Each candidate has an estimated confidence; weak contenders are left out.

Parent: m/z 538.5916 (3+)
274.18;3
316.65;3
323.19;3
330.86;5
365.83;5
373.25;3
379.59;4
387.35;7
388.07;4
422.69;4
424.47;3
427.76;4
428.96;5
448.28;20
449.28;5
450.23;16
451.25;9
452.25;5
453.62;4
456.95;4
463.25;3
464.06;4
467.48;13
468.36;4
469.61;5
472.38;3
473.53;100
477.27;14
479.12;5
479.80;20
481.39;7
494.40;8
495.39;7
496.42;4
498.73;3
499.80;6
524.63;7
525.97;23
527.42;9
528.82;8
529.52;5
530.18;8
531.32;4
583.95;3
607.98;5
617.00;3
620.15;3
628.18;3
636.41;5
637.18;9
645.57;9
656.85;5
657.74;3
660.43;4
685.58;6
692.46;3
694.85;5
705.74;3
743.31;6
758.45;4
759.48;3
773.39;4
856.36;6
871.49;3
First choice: SRHS(ph)PLLKS(ph)PFGK, 60%; alternatively S(ph)RHSPLLKS(ph)PFGK, 40%
The peaks do not settle the modification site.
Protein's organism: Mus musculus
Peak annotations for the first candidate:
274.18;3 "?"
316.65;3 "?"
323.19;3 "?"
330.86;5 "b6-H3PO4^2+"
365.83;5 "?"
373.25;3 "?"
379.59;4 "?"
387.35;7 "b7-H3PO4^2+"
388.07;4 "?"
422.69;4 "?"
424.47;3 "?"
427.76;4 "?"
428.96;5 "?"
448.28;20 "y4"
449.28;5 "y4 isotope"
450.23;16 "b4-H3PO4"
451.25;9 "?"
452.25;5 "?"
453.62;4 "?"
456.95;4 "?"
463.25;3 "?"
464.06;4 "?"
467.48;13 "?"
468.36;4 "?"
469.61;5 "?"
472.38;3 "?"
473.53;100 "?"
477.27;14 "?"
479.12;5 "?"
479.80;20 "?"
481.39;7 "?"
494.40;8 "?"
495.39;7 "?"
496.42;4 "?"
498.73;3 "?"
499.80;6 "?"
524.63;7 "?"
525.97;23 "?"
527.42;9 "?"
528.82;8 "?"
529.52;5 "?"
530.18;8 "b4-H2O"
531.32;4 "b4-H2O isotope"
583.95;3 "?"
607.98;5 "?"
617.00;3 "?"
620.15;3 "?"
628.18;3 "?"
636.41;5 "?"
637.18;9 "y11-H3PO4^2+"
645.57;9 "?"
656.85;5 "b11-H3PO4^2+"
657.74;3 "?"
660.43;4 "b6-H3PO4"
685.58;6 "?"
692.46;3 "?"
694.85;5 "?"
705.74;3 "?"
743.31;6 "y6"
758.45;4 "?"
759.48;3 "?"
773.39;4 "b7-H3PO4"
856.36;6 "y7"
871.49;3 "?"

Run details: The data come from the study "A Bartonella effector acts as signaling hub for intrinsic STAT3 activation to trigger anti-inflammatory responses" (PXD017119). The sample was prepared from Mus musculus. Experimental condition: strain: JAWS II; extract: TiO2 phosphopeptide enrichment. The instrument used was LTQ Orbitrap Elite. Fragment tolerance: 0.5 m/z.